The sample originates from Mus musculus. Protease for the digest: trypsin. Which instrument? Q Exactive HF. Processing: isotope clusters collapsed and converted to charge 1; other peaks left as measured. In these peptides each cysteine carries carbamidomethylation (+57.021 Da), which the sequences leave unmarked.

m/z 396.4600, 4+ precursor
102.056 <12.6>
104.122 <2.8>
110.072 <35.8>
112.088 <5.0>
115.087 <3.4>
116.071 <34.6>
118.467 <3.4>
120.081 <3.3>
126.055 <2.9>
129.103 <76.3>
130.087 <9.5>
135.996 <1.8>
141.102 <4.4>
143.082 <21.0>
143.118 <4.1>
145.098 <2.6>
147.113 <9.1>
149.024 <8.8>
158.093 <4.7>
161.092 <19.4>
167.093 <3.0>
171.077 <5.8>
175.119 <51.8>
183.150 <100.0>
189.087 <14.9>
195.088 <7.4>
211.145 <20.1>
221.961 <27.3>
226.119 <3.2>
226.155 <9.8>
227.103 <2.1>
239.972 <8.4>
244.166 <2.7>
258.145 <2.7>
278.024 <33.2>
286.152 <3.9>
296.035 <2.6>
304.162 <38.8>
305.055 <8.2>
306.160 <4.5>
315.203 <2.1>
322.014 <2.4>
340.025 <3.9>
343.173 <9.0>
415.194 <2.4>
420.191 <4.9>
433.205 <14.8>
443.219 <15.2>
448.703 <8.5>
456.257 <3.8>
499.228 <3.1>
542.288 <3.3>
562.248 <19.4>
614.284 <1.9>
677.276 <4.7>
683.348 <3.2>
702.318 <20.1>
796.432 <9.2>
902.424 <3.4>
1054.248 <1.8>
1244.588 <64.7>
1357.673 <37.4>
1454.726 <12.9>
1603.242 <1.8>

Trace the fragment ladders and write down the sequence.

Precursor at m/z 396.4600 and 4+, hence neutral mass 1581.811 Da.

y ions in order from the C-terminus, measured from water plus a proton (19.018):
y1 175.119: +156.101 = R
y2 304.162: +129.043 = E
y3 433.205: +129.043 = E
y4 562.248: +129.043 = E
y5 677.276: +115.028 = D
y7 902.424: +225.148 = tentatively K + P, order unknown
y? 1244.588: +342.164 = tentatively R + W, order unknown
y? 1357.673: +113.085 = L/I
y? 1454.726: +97.053 = P
Difference between MH+ and the last y ion: 128.09 = K

Combined: KPL[gap 342.164][gap 225.148]DEEER. These steps give only the mass of each gap. Read L as L or I.

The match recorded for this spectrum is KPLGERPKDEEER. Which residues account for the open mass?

342.164: GER, 342.165 by calculation
225.148: PK, 225.148 by calculation
Whole peptide: calculated 1581.811 Da, measured 1581.811.

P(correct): 99%
Identified fragments: imm. E 102.06, imm. R-NH3 112.09, y1-NH3 158.09, y1 175.12, b2 226.16, y2-H2O 286.15, y2 304.16, int. GER 343.17, y3-H2O 415.19, y3 433.21, int. LGER 456.26, y4 562.25, y10-NH3 2+ 614.28, y5 677.28, y7 902.42, y10 1244.59, y11 1357.67, y12 1454.73